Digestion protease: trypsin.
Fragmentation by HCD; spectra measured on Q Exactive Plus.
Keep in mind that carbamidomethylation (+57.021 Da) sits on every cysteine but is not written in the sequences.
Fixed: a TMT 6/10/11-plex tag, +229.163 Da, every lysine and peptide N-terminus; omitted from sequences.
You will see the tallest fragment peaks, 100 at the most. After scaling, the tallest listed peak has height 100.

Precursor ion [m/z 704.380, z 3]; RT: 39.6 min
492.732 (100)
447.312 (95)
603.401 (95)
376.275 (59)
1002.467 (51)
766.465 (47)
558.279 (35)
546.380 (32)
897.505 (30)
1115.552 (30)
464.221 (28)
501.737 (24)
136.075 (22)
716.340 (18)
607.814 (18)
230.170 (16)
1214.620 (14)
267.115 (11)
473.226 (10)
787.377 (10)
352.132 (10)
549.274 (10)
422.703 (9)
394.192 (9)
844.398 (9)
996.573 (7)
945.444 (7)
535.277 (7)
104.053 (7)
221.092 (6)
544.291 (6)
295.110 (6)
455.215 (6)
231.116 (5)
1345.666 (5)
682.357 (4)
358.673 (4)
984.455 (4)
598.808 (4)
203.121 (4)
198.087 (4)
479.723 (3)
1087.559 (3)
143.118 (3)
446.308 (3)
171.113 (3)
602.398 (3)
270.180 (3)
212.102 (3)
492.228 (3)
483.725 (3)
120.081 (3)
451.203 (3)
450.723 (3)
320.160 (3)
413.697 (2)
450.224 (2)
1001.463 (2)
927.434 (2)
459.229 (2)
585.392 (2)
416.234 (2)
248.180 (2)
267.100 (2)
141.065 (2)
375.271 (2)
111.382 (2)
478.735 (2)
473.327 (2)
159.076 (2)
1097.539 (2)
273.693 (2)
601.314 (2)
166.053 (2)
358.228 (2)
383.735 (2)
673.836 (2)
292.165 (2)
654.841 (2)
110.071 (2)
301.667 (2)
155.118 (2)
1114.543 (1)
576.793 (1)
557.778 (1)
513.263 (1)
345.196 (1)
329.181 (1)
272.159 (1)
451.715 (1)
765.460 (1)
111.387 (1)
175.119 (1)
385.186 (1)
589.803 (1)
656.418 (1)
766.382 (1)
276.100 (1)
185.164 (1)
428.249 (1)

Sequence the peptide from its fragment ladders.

Precursor m/z 704.380 at 3+ works out to 2110.118 Da neutral mass.

The y series is read from the C-terminus and starts from water plus a proton (19.018):
y1 376.275: +357.257 = K(+229.16)
y2 447.312: +71.037 = A
y3 546.380: +99.068 = V
y4 603.401: +57.021 = G
y5 766.465: +163.064 = Y
y6 897.505: +131.040 = M
y7 996.573: +99.068 = V
Remaining mass between the last y ion and MH+: 1114.55 = an unresolved gap

From a start of one proton (1.007), the b ions read from the N-terminal end:
b1 345.196: +344.189 = D with the terminal +229.16
b2 416.234: +71.038 = A
b3 544.291: +128.057 = Q
b4 601.314: +57.023 = G
b5 716.340: +115.026 = D
b6 787.377: +71.037 = A
b7 844.398: +57.021 = G
b8 945.444: +101.046 = T
b9 1002.467: +57.023 = G
b10 1115.552: +113.085 = L/I
b11 1214.620: +99.068 = V
b12 1345.666: +131.046 = M

Matched to DAQGDAGTGLVMYGVAK, 2110.113 Da calc. Note that the steps do not separate L from I.

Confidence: confident
Peak annotations:
  376.28 y1
  447.31 y2
  546.38 y3
  273.69 y3^2+
  603.40 y4
  766.47 y5
  383.74 y5^2+
  897.51 y6
  996.57 y7
  345.20 b1
  416.23 b2
  544.29 b3
  601.31 b4
  716.34 b5
  787.38 b6
  844.40 b7
  945.44 b8
  1002.47 b9
  1115.55 b10
  1214.62 b11
  1345.67 b12
  585.39 y4-18
  927.43 b8-18
  984.46 b9-18
  1097.54 b10-18
  1087.56 a10
  141.07 int(GT-18)
  143.12 int(GL-28)
  159.08 int(GT)
  171.11 int(GL)
  203.12 int(VM-28)
  221.09 int(YG)
  231.12 int(VM)
  267.12 int(MY-28)
  270.18 int(GLV)
  272.16 int(TGL)
  295.11 int(MY)
  320.16 int(YGV)
  329.18 int(GTGL)
  352.13 int(MYG)
  451.20 int(VMYG)
  104.05 imm M
  136.08 imm Y
  230.17 intact tag